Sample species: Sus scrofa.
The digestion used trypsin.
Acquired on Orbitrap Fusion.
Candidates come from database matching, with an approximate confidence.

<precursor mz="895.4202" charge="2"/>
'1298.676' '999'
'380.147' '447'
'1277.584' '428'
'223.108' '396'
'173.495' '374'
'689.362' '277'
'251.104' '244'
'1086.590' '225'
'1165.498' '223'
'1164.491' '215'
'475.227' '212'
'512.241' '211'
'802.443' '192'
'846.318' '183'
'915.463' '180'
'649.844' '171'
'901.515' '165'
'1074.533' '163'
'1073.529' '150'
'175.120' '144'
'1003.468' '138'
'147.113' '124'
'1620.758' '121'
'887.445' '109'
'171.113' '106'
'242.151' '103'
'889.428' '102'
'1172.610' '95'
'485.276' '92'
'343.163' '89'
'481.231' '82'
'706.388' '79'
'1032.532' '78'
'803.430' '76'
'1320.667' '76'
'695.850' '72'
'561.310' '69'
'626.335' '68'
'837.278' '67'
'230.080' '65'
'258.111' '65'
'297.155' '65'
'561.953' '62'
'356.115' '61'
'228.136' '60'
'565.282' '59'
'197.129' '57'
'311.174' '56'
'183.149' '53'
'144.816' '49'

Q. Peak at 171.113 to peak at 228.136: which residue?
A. For a gap of 57.023, the match is glycine (G), with residue mass 57.021.

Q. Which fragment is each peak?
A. 147.113: y1; 171.113: b2; 228.136: b3; 230.080: int. GDG; 343.163: b4; 512.241: y4; 889.428: y7; 1003.468: y8; 1164.491: y9; 1165.498: b11; 1277.584: y10

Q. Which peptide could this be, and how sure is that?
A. AVGDGILC(+58.01)NTYIDSYK
ID confidence: confident, 99%